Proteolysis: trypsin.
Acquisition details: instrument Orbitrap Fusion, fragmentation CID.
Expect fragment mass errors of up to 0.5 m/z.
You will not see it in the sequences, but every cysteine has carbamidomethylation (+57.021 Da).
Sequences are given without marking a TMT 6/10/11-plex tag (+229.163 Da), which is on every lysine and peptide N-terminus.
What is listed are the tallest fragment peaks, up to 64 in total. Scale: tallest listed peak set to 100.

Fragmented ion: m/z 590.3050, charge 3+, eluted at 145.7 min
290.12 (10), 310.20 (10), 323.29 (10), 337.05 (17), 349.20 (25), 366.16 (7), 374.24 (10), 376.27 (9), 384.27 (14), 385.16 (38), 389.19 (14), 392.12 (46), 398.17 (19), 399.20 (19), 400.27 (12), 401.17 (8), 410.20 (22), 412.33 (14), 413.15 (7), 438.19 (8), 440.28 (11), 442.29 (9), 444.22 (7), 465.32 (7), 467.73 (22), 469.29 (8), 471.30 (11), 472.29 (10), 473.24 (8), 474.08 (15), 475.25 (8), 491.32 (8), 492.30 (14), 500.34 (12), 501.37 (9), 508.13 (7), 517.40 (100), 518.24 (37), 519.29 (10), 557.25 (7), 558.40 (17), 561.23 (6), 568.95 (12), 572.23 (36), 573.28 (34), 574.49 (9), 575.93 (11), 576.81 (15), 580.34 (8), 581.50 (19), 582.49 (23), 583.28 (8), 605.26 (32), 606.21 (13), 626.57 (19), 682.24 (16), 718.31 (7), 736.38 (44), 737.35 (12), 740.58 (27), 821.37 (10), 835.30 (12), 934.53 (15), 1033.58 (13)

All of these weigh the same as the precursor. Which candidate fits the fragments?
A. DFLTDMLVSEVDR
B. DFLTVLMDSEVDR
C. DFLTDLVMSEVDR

The answer is C. The b and y ions that match come to 7 for A, 6 for B and 11 for C.

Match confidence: secure
Ions assigned: 290.12: y2; 389.19: y3; 467.73: b6^2; 492.30: b2; 517.40: b7^2; 518.24: y4; 519.29: y4 iso1; 605.26: y5; 606.21: y5 iso1; 626.57: b9^2; 718.31: y6-H2O; 736.38: y6; 737.35: y6 iso1; 740.58: b11^2; 821.37: b5; 835.30: y7; 934.53: b6; 1033.58: b7